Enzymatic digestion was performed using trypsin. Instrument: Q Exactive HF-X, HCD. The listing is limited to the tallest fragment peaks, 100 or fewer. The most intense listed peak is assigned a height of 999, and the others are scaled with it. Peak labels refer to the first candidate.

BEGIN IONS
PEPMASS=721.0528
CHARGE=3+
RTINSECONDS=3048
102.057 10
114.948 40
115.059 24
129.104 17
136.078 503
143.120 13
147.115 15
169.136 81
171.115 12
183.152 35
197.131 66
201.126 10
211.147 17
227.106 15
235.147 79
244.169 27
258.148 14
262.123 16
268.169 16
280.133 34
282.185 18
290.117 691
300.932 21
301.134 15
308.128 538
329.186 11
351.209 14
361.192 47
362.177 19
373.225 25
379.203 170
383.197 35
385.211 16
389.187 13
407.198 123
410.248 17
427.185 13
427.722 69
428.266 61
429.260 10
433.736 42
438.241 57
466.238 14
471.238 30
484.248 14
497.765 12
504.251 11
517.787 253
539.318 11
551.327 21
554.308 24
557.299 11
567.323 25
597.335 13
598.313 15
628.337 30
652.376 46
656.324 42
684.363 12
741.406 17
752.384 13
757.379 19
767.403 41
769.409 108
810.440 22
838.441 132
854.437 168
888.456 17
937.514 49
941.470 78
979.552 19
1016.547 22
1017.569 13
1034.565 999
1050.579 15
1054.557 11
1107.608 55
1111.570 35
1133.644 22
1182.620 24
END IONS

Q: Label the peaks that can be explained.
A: 147.12 -> y1, 244.17 -> y2, 557.30 -> y5, 628.34 -> y6, 757.38 -> y7, 854.44 -> y8, 427.72 -> y8++, 941.47 -> y9, 471.24 -> y9++, 1054.56 -> y10, 1111.57 -> y11, 1182.62 -> y12, 301.13 -> b2, 656.32 -> b5, 769.41 -> b6, 385.21 -> b6++, 433.74 -> b7++, 979.55 -> b8, 1050.58 -> b9, 1107.61 -> b10, 554.31 -> b10++, 129.10 -> y1-H2O, 410.25 -> y4-H2O, 752.38 -> b6-NH3, 258.15 -> GLS internal, 282.19 -> PIA internal, 329.19 -> AGLS internal, 427.19 -> PEAE internal, 102.06 -> Imm-E, 136.08 -> Imm-Y

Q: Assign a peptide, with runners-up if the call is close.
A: YHLNQLPIAGLSPEAEPSPK
Certainty: 0.90
Probable co-eluting peptide: GSYVPVADTISGFK (2+, m/z 720.88): 308.13 -> b3, 351.21 -> y3, 407.20 -> b4, 438.24 -> y4, 504.25 -> b5, 551.33 -> y5, 652.38 -> y6, 767.40 -> y7, 838.44 -> y8, 937.51 -> y9, 1034.57 -> y10